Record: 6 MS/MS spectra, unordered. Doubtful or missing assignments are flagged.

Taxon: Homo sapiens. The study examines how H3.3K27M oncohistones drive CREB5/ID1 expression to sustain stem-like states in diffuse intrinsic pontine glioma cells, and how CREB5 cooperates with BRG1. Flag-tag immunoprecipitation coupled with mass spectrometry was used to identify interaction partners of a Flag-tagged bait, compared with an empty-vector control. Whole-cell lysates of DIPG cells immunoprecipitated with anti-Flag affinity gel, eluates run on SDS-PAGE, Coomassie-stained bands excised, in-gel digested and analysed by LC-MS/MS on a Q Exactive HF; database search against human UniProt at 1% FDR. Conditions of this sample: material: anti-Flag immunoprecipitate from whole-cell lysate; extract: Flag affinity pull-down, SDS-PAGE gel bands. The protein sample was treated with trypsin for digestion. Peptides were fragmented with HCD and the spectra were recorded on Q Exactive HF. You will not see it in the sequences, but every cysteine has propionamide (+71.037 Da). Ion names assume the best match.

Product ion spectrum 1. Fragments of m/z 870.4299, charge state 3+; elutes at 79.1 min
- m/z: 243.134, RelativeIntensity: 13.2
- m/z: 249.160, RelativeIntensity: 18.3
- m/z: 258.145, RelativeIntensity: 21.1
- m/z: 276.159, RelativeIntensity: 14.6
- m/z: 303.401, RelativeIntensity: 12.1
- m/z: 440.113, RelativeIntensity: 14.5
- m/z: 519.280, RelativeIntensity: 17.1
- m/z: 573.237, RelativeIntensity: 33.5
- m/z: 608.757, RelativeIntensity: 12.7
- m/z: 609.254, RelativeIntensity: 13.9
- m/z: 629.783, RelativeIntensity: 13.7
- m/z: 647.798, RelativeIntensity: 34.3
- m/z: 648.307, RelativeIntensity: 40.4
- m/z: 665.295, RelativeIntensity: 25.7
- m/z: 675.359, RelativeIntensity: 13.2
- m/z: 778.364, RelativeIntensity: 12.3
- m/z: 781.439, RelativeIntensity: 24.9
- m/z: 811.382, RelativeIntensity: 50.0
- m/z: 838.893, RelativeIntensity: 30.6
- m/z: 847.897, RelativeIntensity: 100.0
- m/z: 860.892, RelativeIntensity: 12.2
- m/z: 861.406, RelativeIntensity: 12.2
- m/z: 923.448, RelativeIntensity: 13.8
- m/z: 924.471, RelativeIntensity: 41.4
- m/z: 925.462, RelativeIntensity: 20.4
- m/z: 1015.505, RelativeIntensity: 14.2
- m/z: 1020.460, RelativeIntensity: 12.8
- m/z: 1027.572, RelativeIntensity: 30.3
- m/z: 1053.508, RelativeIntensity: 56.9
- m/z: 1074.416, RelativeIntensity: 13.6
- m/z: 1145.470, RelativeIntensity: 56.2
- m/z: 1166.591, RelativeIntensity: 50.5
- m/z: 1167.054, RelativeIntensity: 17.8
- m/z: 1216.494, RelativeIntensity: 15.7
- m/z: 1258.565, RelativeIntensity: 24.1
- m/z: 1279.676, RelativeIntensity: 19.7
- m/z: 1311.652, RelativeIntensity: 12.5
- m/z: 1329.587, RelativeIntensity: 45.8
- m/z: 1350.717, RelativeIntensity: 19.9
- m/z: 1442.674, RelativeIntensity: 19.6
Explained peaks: 243.134 LE internal | 249.160 a2+ | 258.145 y2-H2O+ | 276.159 y2+ | 519.280 y4+ | 573.237 b9++ | 629.783 b10++ | 665.295 b11++ | 811.382 y6+ | 924.471 y7+ | 1015.505 y17++ | 1053.508 y8+ | 1074.416 b8+ | 1145.470 b9+ | 1166.591 y9+ | 1167.054 b19++ | 1258.565 b10+ | 1279.676 y10+ | 1329.587 b11+ | 1350.717 y11+ | 1442.674 b12+
Peptide candidates:
1. IYCQNHDEAIALLEIYEKDEK via the M+1 peak: 99%

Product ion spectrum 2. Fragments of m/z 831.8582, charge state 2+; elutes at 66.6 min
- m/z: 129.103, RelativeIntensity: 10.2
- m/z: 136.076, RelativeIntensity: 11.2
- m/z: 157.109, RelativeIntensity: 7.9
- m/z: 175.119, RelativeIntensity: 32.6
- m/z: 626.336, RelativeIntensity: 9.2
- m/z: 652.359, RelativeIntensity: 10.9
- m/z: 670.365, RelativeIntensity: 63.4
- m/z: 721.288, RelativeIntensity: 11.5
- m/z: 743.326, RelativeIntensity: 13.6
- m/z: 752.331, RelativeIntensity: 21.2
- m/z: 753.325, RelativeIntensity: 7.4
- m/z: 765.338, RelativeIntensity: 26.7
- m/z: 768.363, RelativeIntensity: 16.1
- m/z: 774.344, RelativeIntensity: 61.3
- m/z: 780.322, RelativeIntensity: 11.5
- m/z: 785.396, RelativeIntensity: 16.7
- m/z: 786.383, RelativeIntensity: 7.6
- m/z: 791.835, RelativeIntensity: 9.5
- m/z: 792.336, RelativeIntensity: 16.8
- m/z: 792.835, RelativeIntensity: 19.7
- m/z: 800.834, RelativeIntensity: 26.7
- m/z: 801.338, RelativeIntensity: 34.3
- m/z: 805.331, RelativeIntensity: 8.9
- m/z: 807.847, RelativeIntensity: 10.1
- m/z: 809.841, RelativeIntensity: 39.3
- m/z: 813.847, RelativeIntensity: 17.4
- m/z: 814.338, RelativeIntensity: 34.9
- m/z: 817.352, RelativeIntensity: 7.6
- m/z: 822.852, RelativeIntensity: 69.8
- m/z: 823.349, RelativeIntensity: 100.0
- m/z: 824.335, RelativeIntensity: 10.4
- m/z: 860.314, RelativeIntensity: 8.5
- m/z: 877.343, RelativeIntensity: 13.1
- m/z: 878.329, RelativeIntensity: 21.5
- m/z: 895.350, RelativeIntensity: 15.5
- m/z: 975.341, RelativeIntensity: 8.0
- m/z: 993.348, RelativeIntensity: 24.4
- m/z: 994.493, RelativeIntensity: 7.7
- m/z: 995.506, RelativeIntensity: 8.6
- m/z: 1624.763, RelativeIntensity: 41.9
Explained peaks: 136.076 imm(Y) | 157.109 y1-H2O+ | 175.119 y1+ | 652.359 y6-H2O+ | 670.365 y6+ | 765.338 y13-H2O++ | 768.363 y7-NH3+ | 774.344 y13++ | 785.396 y7+ | 822.852 precursor-H2O++ | 823.349 precursor-NH3++ | 860.314 b7-H2O+ | 878.329 b7+ | 975.341 b8-H2O+ | 993.348 b8+
Peptide candidates:
1. DYGVYLEDSGHTLR plus a calcium ion in place of two protons (+37.947 Da), site not determined: 40%

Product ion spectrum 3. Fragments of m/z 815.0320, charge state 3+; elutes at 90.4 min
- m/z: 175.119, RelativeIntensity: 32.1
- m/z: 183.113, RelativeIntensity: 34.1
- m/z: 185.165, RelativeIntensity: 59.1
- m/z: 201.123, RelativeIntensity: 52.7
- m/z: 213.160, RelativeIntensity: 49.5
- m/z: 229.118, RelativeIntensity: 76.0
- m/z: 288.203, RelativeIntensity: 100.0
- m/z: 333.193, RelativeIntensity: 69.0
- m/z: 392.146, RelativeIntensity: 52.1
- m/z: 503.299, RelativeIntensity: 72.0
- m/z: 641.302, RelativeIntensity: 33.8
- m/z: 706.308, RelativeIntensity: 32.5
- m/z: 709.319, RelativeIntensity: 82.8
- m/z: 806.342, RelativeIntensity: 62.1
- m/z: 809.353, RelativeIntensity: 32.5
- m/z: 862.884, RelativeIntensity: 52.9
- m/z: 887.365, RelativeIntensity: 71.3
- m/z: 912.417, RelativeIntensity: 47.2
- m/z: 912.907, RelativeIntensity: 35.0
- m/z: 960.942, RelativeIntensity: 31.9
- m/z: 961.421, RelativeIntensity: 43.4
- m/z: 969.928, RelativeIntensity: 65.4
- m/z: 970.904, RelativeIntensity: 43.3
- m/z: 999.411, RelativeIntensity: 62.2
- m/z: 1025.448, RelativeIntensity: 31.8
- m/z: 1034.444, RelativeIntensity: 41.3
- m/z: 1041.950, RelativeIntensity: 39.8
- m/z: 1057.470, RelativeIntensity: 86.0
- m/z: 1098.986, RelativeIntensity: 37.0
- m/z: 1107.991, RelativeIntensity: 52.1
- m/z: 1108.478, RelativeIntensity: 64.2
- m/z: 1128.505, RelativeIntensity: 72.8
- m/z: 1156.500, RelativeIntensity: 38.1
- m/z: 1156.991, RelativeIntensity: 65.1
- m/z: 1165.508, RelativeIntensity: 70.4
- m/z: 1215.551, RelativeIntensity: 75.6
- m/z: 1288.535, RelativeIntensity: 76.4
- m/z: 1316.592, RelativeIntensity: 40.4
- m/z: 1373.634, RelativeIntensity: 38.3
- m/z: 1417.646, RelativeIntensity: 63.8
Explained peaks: 185.165 VI-CO internal | 201.123 a2+ | 213.160 VI internal | 229.118 b2+ | 333.193 y2+ | 392.146 DFE internal | 503.299 y4+ | 706.308 y12++ | 806.342 y14++ | 809.353 precursor-NH3+++ | 862.884 y15++ | 912.417 y16++ | 960.942 y17-H2O++ | 961.421 y17-NH3++ | 969.928 y17++ | 970.904 b17++ | 999.411 b18++ | 1025.448 y18-H2O++ | 1034.444 y18++ | 1098.986 y19-H2O++ | 1107.991 y19++ | 1128.505 y9+ | 1156.500 y20-H2O++ | 1156.991 y20-NH3++ | 1165.508 y20++
Peptide candidates:
1. IDFEDVIAEPEGTHSFDGIWK with a potassium ion in place of a proton (+37.956 Da); the site is not settled: 90%

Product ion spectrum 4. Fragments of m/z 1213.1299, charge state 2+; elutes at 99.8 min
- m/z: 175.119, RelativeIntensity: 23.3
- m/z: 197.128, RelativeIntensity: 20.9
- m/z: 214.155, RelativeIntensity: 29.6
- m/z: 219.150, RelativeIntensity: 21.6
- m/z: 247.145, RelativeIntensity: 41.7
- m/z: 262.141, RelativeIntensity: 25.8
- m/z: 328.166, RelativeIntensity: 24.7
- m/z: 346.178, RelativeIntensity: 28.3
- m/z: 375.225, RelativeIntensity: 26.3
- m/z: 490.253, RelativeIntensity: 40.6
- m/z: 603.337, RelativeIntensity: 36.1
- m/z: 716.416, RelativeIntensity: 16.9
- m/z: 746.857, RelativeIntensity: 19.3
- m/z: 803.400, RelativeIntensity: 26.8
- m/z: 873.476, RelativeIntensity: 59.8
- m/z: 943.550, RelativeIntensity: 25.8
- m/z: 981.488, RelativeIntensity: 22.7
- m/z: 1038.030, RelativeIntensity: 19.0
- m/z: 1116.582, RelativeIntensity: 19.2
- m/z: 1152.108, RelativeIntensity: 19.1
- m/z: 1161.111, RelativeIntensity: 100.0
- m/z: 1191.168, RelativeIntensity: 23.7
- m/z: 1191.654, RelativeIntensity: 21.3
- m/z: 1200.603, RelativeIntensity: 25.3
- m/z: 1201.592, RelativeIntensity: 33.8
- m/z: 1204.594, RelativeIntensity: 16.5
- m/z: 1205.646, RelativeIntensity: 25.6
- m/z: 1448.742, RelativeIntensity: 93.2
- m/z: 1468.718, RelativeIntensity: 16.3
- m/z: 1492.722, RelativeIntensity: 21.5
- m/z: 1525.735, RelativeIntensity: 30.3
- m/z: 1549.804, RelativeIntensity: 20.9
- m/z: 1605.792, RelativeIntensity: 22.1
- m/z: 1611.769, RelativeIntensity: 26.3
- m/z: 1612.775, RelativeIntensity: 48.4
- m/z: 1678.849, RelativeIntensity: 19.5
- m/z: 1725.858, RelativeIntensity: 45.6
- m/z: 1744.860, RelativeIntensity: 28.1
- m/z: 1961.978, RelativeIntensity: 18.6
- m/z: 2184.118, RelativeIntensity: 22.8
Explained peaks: 214.155 a2+ | 1468.718 y12+ | 1525.735 y13+ | 1612.775 y14+ | 1725.858 y15+ | 2184.118 y19+
Peptide candidates:
1. QIPFTILSGDQGFLELEN(+0.98)QFK: 55%
2. QIPFTILSGDQ(+0.98)GFLELENQFK: 15%
3. QIPFTILSGDQGFLELENQ(+0.98)FK: 10%
The site of the modification is ambiguous.

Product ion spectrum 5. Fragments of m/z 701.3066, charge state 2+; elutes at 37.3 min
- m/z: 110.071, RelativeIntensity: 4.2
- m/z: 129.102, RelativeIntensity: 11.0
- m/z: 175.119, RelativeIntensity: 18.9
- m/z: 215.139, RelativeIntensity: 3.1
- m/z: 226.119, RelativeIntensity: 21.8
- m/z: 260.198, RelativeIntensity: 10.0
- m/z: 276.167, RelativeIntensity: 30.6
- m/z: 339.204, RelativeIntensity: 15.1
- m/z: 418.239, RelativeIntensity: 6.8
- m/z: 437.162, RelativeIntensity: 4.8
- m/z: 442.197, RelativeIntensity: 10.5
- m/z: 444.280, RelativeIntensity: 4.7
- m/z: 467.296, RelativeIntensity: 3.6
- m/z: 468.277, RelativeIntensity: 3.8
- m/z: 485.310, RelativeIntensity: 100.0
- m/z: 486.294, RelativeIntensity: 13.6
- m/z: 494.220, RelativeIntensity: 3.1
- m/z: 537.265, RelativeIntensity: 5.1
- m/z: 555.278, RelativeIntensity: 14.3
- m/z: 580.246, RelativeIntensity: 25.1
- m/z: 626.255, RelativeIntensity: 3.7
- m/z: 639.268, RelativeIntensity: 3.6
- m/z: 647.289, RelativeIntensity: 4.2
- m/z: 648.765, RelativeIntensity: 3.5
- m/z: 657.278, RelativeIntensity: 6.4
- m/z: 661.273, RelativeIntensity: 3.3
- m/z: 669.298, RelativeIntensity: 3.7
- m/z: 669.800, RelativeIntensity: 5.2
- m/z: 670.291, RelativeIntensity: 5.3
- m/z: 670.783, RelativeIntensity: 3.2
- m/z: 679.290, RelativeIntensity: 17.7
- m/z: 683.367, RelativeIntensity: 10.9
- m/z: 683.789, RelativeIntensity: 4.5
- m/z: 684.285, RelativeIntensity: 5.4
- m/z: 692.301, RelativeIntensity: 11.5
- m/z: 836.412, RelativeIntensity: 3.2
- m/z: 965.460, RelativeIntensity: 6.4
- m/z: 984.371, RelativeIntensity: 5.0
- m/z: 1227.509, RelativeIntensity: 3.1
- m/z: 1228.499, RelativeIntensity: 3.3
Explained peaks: 175.119 y1+ | 215.139 a2+ | 276.167 y2+ | 418.239 y4+ | 437.162 b4+ | 580.246 y11++ | 692.301 precursor-H2O++ | 836.412 y8+ | 965.460 y9+ | 984.371 b9+ | 1227.509 b12+
Peptide candidates:
1. IEGDETSTEAATR + a sodium ion in place of a proton (+21.982 Da) (site open): 90%

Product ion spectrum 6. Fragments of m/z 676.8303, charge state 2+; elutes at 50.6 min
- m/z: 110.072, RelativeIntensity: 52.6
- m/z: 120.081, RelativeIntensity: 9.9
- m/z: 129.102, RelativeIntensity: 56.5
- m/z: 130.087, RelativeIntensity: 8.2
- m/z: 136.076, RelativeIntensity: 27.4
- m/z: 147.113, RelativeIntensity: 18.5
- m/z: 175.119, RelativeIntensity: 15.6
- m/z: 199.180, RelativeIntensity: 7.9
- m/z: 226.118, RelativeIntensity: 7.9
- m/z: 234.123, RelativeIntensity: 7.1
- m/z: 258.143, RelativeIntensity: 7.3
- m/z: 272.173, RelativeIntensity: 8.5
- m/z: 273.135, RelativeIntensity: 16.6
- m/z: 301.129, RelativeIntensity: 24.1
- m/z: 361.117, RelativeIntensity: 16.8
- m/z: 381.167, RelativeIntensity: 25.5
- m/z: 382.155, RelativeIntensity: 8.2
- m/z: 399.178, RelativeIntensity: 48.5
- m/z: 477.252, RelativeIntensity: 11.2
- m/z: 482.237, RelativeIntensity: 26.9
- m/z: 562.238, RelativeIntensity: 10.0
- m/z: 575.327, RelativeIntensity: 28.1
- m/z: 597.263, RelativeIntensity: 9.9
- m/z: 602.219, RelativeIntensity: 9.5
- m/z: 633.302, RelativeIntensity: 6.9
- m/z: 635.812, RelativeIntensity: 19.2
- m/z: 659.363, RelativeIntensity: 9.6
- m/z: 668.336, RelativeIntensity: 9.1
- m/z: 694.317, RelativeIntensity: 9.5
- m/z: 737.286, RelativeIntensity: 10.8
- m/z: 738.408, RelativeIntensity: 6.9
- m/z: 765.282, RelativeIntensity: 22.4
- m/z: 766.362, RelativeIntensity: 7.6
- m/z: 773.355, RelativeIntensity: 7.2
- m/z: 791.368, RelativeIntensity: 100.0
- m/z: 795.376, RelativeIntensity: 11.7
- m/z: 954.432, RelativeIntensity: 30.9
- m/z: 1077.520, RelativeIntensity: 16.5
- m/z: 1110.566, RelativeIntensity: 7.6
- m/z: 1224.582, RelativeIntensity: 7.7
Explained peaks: 120.081 imm(F) | 129.102 y1-H2O+ | 130.087 y1-NH3+ | 147.113 y1+ | 258.143 y2-H2O+ | 1077.520 b9+ | 1224.582 y10+
Peptide candidates:
1. KFTQ(+0.98)VLEDDEK: 55%
2. KEVDRACFGEK: 5%
The evidence is split between these peptides.